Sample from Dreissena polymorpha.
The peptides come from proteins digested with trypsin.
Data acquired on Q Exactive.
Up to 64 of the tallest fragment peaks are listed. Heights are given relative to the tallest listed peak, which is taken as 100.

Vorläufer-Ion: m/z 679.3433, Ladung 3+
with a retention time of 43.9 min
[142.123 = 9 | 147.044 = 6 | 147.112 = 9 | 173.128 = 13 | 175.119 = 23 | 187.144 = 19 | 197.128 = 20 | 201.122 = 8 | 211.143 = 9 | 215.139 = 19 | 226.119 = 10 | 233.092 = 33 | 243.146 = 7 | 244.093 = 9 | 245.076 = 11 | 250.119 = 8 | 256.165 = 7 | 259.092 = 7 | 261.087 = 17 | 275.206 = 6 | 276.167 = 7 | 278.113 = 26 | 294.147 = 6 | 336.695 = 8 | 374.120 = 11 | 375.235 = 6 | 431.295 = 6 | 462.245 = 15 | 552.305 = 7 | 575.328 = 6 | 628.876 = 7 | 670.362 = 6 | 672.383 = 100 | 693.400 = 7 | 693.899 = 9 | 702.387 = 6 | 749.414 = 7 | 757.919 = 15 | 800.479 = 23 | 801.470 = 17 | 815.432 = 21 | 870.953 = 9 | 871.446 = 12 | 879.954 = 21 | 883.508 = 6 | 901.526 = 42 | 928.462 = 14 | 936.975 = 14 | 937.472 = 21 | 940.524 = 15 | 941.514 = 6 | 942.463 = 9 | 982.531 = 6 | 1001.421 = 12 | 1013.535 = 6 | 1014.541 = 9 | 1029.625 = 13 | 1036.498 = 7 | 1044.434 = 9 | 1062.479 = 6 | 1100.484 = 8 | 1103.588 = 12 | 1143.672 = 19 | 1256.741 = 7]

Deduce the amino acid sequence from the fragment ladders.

Converting the precursor at m/z 679.3433 (3+) to neutral mass gives 2035.008 Da.

y ladder (C-terminus first), start = water + proton (19.018):
y1 175.119: +156.101 = R
y2 276.167: +101.048 = T
y3 462.245: +186.078 = W
y4 575.328: +113.083 = L/I
y5 672.383: +97.055 = P
y6 800.479: +128.096 = K
y7 901.526: +101.047 = T
y8 1029.625: +128.099 = K
y9 1143.672: +114.047 = N
y10 1256.741: +113.069 = L/I
The whole peptide (MH+) lies 779.27 above the last y ion, matching a gap of unknown composition

Partial sequence: [779.27]LNKTKPLWTR. I and L are not distinguished.

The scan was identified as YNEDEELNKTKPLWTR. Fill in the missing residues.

- YNEDEE: calculated 779.261, observed 779.27
The whole peptide comes to 2035.001 Da, against 2035.008 measured.

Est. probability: 0.99
Ion assignments: [(175.119, "y1+"), (211.143, "PL internal"), (243.146, "NK internal"), (244.093, "NE internal"), (245.076, "ED internal"), (250.119, "a2+"), (259.092, "EE internal"), (261.087, "b2-NH3+"), (276.167, "y2+"), (278.113, "b2+"), (336.695, "y5++"), (374.120, "EDE internal"), (462.245, "y3+"), (575.328, "y4+"), (628.876, "y10++"), (672.383, "y5+"), (693.400, "y11++"), (693.899, "y11++ isotope"), (757.919, "y12++"), (800.479, "y6+"), (815.432, "y13++"), (870.953, "y14-H2O++"), (871.446, "y14-NH3++"), (879.954, "y14++"), (883.508, "y7-H2O+"), (901.526, "y7+"), (928.462, "y15-NH3++"), (936.975, "y15++"), (937.472, "y15++ isotope"), (1029.625, "y8+"), (1143.672, "y9+"), (1256.741, "y10+")]